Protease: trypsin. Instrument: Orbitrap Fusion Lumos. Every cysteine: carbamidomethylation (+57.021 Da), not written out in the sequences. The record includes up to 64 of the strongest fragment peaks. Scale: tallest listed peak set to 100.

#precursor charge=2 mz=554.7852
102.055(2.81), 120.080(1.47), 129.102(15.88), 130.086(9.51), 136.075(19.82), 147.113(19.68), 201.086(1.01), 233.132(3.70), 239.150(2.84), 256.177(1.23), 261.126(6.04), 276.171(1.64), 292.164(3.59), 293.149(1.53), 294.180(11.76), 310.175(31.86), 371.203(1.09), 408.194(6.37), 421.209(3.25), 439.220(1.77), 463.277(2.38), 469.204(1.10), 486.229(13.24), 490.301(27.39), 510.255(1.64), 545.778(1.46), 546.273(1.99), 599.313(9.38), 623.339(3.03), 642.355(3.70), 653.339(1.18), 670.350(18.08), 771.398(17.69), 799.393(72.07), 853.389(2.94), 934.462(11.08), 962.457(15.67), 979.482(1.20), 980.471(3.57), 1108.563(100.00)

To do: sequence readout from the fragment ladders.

Neutral precursor mass: 1107.556 Da, from m/z 554.7852 at charge 2+.

y fragments, read from the C-terminus, starting with one water and one proton (19.018):
y1 147.113: +128.095 = K
y2 310.175: +163.062 = Y
y3 439.220: +129.045 = E
y4 510.255: +71.035 = A
y5 623.339: +113.084 = L/I
y7 853.389: +230.050 = tentatively D + D
From the last y ion to the intact peptide (MH+): 255.17 = possibly R + V

b ladder as read from the N-terminus, with a proton (1.007) as the base:
b2 256.177: +255.170 = possibly R + V
b3 371.203: +115.026 = D
b4 486.229: +115.026 = D
b5 599.313: +113.084 = L/I
b6 670.350: +71.037 = A
b7 799.393: +129.043 = E
b8 962.457: +163.064 = Y
Final b -> MH+ less water: 128.10 = K

Putting the steps together: <255.170>DDLAEYK. This is not a full sequence. Mass does not tell L from I, so L stands for either.

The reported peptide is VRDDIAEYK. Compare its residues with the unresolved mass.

255.170: VR, 255.170 by calculation
The whole peptide comes to 1107.556 Da, against 1107.556 measured.

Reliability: near certain, 99%
Peak annotations: 147.113 is y1; 310.175 is y2; 439.220 is y3; 510.255 is y4; 623.339 is y5; 853.389 is y7; 256.177 is b2; 371.203 is b3; 486.229 is b4; 599.313 is b5; 670.350 is b6; 799.393 is b7; 962.457 is b8; 129.102 is y1-18; 130.086 is y1-17; 292.164 is y2-18; 293.149 is y2-17; 421.209 is y3-18; 239.150 is b2-17; 469.204 is b4-17; 642.355 is a6; 771.398 is a7; 934.462 is a8; 545.778 is parent-18^2+; 546.273 is parent-17^2+; 1108.563 is parent; 201.086 is int. AE; 102.055 is E immonium; 136.075 is Y immonium